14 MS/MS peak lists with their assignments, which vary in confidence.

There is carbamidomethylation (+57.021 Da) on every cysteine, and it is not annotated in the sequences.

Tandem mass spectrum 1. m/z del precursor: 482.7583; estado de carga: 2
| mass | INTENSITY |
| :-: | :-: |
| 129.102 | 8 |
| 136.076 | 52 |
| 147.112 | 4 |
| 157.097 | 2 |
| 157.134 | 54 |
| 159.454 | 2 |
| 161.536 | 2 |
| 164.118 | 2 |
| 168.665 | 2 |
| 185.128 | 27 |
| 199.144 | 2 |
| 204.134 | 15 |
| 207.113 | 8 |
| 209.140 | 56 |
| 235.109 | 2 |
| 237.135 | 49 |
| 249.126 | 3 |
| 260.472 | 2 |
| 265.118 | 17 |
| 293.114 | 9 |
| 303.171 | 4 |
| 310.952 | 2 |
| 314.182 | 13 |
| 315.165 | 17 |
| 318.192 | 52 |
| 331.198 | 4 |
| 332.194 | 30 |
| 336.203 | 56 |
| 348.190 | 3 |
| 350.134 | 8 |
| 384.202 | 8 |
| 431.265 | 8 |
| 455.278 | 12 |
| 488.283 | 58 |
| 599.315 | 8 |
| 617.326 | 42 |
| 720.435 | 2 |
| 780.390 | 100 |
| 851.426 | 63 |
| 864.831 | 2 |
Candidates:
#1 LAYEGVQGK 0.99
Peak annotations: 147.112 = y1 | 204.134 = y2 | 332.194 = y3 | 431.265 = y4 | 488.283 = y5 | 617.326 = y6 | 780.390 = y7 | 851.426 = y8 | 185.128 = b2 | 348.190 = b3 | 129.102 = y1-18 | 314.182 = y3-18 | 315.165 = y3-17 | 599.315 = y6-18 | 157.134 = a2 | 157.097 = int. GV | 207.113 = int. AY-28 | 235.109 = int. AY | 265.118 = int. YE-28 | 293.114 = int. YE | 350.134 = int. YEG | 136.076 = imm. Y

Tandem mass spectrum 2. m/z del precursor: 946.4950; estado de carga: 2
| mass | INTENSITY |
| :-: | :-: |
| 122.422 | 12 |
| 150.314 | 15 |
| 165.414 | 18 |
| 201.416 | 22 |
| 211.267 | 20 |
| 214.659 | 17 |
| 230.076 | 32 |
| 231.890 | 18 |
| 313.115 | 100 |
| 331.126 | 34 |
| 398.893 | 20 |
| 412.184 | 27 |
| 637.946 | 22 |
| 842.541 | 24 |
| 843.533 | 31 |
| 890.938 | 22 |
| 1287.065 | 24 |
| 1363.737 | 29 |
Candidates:
#1 DNTVVEFNMPALTSLLK 0.90
Peak annotations: 842.541 = y8 | 1363.737 = y12 | 230.076 = b2 | 331.126 = b3 | 313.115 = b3-18 | 412.184 = b4-18

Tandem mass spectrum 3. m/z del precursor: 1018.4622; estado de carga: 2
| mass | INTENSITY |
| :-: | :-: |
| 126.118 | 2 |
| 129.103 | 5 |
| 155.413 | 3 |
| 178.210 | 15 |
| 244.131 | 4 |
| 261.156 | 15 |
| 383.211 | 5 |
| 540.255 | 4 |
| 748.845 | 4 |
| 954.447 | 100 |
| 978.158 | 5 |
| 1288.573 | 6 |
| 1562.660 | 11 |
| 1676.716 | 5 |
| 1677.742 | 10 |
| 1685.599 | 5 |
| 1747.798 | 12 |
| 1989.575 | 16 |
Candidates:
#1 [-17.0265]-QWLEEIDRYACDNVNK 0.90
Peak annotations: 261.156 = y2 | 748.845 = y12^2+ | 1562.660 = b12 | 1676.716 = b13 | 129.103 = y1-18 | 244.131 = y2-17 | 383.211 = a3

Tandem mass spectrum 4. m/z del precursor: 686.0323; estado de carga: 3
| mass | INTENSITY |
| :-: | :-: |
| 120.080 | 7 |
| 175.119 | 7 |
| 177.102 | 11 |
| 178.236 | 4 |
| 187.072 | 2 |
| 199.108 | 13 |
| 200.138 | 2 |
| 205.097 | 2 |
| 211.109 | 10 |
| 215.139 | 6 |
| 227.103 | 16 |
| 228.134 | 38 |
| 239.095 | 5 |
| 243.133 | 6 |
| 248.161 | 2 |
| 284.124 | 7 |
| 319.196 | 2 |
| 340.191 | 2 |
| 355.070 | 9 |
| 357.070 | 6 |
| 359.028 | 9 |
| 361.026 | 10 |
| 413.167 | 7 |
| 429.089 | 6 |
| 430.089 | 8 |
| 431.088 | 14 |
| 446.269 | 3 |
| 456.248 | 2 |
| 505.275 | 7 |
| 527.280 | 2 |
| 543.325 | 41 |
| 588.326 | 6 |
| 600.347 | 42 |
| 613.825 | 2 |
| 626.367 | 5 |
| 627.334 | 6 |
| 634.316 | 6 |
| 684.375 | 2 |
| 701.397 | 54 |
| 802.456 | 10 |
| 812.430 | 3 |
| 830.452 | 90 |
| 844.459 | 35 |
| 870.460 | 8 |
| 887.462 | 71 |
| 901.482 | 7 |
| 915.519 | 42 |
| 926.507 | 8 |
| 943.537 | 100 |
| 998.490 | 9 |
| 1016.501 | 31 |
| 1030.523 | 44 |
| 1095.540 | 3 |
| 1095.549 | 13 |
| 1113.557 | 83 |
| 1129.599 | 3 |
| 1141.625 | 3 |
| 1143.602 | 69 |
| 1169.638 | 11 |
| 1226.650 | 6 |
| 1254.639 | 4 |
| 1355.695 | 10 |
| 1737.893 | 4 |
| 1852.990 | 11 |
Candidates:
#1 GFLNRLELPEGETGPSAIR 0.99
Peak annotations: 175.119 = y1 | 446.269 = y4 | 543.325 = y5 | 600.347 = y6 | 887.462 = y9 | 1016.501 = y10 | 1113.557 = y11 | 926.507 = y17^2+ | 205.097 = b2 | 588.326 = b5 | 830.452 = b7 | 943.537 = b8 | 1169.638 = b10 | 1226.650 = b11 | 613.825 = b11^2+ | 1355.695 = b12 | 998.490 = y10-18 | 1095.540 = y11-18 | 684.375 = b6-17 | 812.430 = b7-18 | 177.102 = a2 | 802.456 = a7 | 187.072 = int. EG | 199.108 = int. PE-28 | 200.138 = int. LN-28 | 215.139 = int. LE-28 | 227.103 = int. PE | 228.134 = int. LN | 243.133 = int. LE | 284.124 = int. PEG | 413.167 = int. PEGE | 120.080 = imm. F

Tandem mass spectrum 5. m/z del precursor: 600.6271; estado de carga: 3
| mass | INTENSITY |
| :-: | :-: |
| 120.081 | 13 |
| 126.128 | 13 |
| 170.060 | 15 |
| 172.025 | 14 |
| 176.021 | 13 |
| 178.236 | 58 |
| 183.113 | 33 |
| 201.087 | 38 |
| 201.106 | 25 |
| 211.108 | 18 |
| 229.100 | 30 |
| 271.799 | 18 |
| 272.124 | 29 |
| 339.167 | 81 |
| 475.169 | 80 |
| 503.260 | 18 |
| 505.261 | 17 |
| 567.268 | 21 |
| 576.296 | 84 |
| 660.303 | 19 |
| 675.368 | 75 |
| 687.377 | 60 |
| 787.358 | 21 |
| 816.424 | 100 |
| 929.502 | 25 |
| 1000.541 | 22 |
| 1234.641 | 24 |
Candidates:
#1 [-17.0265]-QVQPMMDLAQVAEAASK 0.90
Peak annotations: 505.261 = y5 | 576.296 = y6 | 675.368 = y7 | 211.108 = b2 | 339.167 = b3 | 183.113 = a2 | 272.124 = int. AEA | 475.169 = int. PMMD

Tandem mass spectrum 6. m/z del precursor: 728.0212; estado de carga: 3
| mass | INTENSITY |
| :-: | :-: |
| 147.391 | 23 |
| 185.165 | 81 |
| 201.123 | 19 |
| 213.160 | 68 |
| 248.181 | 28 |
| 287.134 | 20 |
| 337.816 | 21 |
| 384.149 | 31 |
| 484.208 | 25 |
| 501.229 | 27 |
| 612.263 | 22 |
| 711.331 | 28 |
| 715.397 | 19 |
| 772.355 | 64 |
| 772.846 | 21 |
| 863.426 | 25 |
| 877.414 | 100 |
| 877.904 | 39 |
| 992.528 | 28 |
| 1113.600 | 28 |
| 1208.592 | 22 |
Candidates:
#1 LVTDPLGDVM[+15.9949]DFIHSYTSR 0.60
#2 another sequence or form 0.40
Peak annotations: 863.426 = y7 | 772.355 = y13^2+ | 877.414 = y15^2+ | 213.160 = b2 | 185.165 = a2 | 201.123 = int. VT

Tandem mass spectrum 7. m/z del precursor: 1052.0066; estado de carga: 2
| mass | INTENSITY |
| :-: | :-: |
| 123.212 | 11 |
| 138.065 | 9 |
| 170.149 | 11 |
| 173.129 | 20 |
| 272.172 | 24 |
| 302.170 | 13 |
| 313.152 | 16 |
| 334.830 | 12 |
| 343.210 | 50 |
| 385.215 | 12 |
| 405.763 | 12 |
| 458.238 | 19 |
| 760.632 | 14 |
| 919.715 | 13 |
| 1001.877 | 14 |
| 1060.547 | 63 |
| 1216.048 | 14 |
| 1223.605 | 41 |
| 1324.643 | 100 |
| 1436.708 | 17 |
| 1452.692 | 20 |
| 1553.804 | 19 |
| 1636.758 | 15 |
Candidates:
#1 TVTTM[+15.9949]TQTYNFVLEDAPR 0.90
Peak annotations: 272.172 = y2 | 343.210 = y3 | 458.238 = y4 | 1060.547 = y9 | 1223.605 = y10 | 1324.643 = y11 | 1452.692 = y12 | 302.170 = b3 | 385.215 = b4-18 | 173.129 = a2

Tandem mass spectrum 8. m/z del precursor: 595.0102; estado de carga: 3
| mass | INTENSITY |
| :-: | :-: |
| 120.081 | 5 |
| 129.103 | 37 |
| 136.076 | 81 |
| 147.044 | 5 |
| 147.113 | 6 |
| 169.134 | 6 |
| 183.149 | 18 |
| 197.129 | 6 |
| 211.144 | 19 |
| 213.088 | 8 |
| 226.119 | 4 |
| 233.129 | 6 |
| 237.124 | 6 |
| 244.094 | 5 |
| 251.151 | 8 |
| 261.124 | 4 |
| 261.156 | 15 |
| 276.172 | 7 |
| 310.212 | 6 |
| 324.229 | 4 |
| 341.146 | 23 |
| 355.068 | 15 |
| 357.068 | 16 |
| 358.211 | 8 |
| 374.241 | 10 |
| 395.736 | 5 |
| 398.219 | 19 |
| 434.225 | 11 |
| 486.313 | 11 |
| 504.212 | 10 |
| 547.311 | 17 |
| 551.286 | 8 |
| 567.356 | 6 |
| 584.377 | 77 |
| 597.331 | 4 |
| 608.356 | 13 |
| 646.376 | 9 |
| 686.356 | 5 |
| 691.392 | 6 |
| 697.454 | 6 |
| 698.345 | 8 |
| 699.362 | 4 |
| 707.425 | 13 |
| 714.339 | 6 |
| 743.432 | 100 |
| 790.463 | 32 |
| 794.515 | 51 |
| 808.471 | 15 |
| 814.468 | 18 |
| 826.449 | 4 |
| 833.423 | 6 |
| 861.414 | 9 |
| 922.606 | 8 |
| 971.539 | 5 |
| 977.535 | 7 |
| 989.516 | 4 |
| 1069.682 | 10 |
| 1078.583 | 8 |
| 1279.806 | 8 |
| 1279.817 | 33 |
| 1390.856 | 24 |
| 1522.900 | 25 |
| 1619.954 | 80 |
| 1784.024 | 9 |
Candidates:
#1 YPDQPLFKPIPLLNK 0.99
Peak annotations: 147.113 = y1 | 261.156 = y2 | 374.241 = y3 | 584.377 = y5 | 697.454 = y6 | 794.515 = y7 | 922.606 = y8 | 1069.682 = y9 | 1279.817 = y11 | 1522.900 = y13 | 1619.954 = y14 | 261.124 = b2 | 504.212 = b4 | 714.339 = b6 | 861.414 = b7 | 989.516 = b8 | 129.103 = y1-18 | 567.356 = y5-17 | 1390.856 = y12-17 | 233.129 = a2 | 686.356 = a6 | 833.423 = a7 | 183.149 = int. PL-28 | 211.144 = int. PL | 213.088 = int. PD | 226.119 = int. QP | 244.094 = int. DQ | 276.172 = int. FK | 324.229 = int. IPL | 341.146 = int. PDQ | 358.211 = int. PLF | 551.286 = int. PDQPL | 120.081 = imm. F | 136.076 = imm. Y

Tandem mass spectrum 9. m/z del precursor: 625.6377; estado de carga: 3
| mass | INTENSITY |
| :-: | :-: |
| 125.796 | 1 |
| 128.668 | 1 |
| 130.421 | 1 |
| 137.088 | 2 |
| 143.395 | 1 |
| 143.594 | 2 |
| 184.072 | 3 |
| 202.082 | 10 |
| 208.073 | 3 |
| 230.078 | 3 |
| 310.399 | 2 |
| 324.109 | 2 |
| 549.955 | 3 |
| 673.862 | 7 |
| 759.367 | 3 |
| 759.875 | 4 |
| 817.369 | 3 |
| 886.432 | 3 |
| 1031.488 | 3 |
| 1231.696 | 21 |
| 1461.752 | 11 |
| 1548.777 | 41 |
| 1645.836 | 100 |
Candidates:
#1 NDPSDDYRDQGLVRPK 0.90
Peak annotations: 1231.696 = y10 | 673.862 = y11^2+ | 1461.752 = y12 | 1548.777 = y13 | 1645.836 = y14 | 230.078 = b2 | 202.082 = a2

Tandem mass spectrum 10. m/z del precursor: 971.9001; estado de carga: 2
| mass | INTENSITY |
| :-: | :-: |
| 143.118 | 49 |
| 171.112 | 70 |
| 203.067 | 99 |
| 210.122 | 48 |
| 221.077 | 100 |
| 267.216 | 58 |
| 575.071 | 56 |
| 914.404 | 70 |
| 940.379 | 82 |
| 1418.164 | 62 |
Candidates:
#1 VASDSELDAHNFSFSDSD 0.60
#2 another sequence or form 0.40
Peak annotations: 221.077 = y2 | 171.112 = b2 | 203.067 = y2-18 | 143.118 = a2

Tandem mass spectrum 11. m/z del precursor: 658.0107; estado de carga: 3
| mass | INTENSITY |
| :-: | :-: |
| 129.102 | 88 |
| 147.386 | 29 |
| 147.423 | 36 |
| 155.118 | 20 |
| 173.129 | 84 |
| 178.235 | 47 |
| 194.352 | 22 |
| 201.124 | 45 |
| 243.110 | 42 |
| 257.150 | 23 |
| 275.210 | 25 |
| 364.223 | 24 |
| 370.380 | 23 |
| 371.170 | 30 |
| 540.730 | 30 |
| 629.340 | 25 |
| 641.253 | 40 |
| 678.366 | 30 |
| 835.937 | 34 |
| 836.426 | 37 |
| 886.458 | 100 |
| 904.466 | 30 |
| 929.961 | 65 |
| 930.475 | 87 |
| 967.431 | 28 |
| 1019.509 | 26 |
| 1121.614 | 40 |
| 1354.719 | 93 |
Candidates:
#1 LSTSQTPHGQTSMLDLKK 0.90
Peak annotations: 275.210 = y2 | 629.340 = y11^2+ | 1354.719 = y12 | 835.937 = y15^2+ | 886.458 = y16^2+ | 929.961 = y17^2+ | 201.124 = b2 | 129.102 = y1-18 | 1019.509 = b10-18 | 904.466 = b17-18^2+ | 173.129 = a2

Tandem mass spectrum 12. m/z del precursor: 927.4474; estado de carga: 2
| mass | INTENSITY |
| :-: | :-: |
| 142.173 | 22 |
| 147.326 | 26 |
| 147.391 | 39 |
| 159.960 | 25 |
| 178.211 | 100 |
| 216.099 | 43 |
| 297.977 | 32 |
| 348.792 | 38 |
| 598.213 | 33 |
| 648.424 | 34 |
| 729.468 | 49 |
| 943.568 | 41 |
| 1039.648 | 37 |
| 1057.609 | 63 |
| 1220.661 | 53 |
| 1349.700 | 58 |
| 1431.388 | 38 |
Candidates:
#1 EM[+15.9949]VEEYNVDTQVLLR 0.90
Peak annotations: 729.468 = y6 | 943.568 = y8 | 1057.609 = y9 | 1220.661 = y10 | 1349.700 = y11

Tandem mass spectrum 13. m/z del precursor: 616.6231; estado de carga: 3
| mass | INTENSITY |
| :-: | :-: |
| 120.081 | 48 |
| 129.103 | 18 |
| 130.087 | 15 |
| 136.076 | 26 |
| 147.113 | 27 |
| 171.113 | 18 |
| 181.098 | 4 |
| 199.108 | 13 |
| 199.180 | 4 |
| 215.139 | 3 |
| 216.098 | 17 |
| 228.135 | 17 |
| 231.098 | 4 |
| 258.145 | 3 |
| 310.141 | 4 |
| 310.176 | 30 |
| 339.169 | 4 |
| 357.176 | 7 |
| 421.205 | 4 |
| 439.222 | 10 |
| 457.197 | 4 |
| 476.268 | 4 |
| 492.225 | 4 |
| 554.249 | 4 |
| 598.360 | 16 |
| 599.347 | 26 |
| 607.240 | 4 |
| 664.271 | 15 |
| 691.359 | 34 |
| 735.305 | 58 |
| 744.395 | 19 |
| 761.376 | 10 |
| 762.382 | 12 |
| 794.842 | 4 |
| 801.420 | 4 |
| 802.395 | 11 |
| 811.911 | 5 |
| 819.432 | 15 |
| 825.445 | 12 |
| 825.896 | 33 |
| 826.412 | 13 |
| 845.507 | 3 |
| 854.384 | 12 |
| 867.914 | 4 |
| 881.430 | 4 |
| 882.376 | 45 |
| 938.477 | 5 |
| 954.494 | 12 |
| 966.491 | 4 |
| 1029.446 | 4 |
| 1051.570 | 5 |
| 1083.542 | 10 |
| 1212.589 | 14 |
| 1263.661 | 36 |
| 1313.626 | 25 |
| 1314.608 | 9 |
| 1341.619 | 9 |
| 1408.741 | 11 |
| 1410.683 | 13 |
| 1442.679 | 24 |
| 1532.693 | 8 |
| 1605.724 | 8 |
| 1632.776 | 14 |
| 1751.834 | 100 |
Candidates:
#1 [-17.0265]-QATHADGAFFQSQTVEK 0.99
Peak annotations: 147.113 = y1 | 476.268 = y4 | 691.359 = y6 | 819.432 = y7 | 966.491 = y8 | 492.225 = b5 | 607.240 = b6 | 664.271 = b7 | 735.305 = b8 | 882.376 = b9 | 1029.446 = b10 | 129.103 = y1-18 | 130.087 = y1-17 | 258.145 = y2-18 | 801.420 = y7-18 | 802.395 = y7-17 | 854.384 = a9 | 120.081 = imm. F

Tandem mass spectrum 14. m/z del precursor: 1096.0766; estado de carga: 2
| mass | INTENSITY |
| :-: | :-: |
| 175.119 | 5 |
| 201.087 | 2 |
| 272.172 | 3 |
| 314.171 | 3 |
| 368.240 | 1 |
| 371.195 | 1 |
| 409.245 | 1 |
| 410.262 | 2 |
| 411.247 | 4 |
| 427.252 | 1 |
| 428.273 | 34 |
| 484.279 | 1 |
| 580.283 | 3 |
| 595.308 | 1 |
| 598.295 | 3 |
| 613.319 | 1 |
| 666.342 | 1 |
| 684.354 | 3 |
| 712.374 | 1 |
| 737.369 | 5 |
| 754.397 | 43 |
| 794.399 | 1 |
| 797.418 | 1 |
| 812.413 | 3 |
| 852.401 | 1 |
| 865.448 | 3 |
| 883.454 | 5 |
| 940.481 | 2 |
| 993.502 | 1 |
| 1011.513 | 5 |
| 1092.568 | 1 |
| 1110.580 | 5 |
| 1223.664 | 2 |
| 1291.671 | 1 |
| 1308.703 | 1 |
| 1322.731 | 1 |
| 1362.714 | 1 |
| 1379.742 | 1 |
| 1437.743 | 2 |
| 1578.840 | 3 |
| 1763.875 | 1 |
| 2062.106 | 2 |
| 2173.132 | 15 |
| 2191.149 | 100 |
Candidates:
#1 EALLGEAQAGAVIVDPNDPRR 0.99
Peak annotations: 175.119 = y1 | 428.273 = y3 | 754.397 = y6 | 1308.703 = y12 | 1379.742 = y13 | 1578.840 = y15 | 2062.106 = y20 | 201.087 = b2 | 314.171 = b3 | 427.252 = b4 | 484.279 = b5 | 613.319 = b6 | 684.354 = b7 | 812.413 = b8 | 883.454 = b9 | 940.481 = b10 | 1011.513 = b11 | 1110.580 = b12 | 1223.664 = b13 | 1322.731 = b14 | 1763.875 = b18 | 410.262 = y3-18 | 411.247 = y3-17 | 737.369 = y6-17 | 852.401 = y7-17 | 1291.671 = y12-17 | 1362.714 = y13-17 | 409.245 = b4-18 | 595.308 = b6-18 | 666.342 = b7-18 | 794.399 = b8-18 | 865.448 = b9-18 | 993.502 = b11-18 | 1092.568 = b12-18 | 2191.149 = precursor | 371.195 = int. LGEA | 580.283 = int. PNDPR

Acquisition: The study covers Spodoptera frugiperda and Trichoplusia ni. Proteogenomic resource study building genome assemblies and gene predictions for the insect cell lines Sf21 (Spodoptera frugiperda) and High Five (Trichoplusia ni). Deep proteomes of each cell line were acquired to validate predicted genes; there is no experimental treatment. Digestion was done with trypsin. Multiply charged fragments may be listed at their singly charged m/z, since the data were charge-deconvoluted.